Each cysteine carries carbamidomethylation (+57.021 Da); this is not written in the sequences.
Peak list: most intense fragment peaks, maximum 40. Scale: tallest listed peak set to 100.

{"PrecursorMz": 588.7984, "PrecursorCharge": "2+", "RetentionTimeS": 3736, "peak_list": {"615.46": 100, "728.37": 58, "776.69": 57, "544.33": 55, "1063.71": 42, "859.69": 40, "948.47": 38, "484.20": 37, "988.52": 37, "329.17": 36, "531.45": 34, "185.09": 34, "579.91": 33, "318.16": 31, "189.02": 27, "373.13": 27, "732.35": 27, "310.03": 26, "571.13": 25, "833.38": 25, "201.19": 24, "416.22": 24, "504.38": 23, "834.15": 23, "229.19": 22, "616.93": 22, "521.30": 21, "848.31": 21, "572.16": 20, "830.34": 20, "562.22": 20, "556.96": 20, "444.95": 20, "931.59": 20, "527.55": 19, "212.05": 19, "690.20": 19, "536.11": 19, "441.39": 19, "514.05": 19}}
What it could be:
1. GMEMLAQLQR (99%)
Chemical formula: C48H85N15O15S2
Theoretical neutral mass: 1175.5791 Da
Backbone bonds with an ion: 6 of 9
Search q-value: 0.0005
Organism: Mus musculus
Measured neutral mass: 1175.582 Da
Order not shown by the fragments: G1-M2, L8-R10
Annotated peaks: 615.46 is y5+ | 728.37 is y6+ | 544.33 is y4+ | 859.69 is y7+ | 988.52 is y8+ | 579.91 is prec-H2O++ | 318.16 is b3+ | 189.02 is b2+ | 416.22 is y3+ | 562.22 is b5+

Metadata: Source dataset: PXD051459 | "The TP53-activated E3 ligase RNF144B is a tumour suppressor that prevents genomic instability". The sample was prepared from Mus musculus. Protein digestion was performed with trypsin. The spectra come from Orbitrap Eclipse, and fragmentation was by HCD. Low-resolution MS/MS; allow 0.5 m/z on fragment masses.